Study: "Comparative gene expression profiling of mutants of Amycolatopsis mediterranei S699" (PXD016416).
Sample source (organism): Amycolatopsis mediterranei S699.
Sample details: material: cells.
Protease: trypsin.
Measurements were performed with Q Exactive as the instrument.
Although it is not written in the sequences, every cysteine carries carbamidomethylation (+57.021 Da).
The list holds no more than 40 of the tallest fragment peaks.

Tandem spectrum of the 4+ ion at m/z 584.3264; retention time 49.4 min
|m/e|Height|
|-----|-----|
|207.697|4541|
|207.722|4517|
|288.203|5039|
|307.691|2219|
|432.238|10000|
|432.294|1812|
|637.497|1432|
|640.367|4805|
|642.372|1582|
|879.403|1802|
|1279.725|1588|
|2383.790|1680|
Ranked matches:
1. RFQPIQVGEPSLEHTIEILK (0.60)
Peak identities:
b3 432.238
y11^2 640.367
b5 642.372
y11 1279.725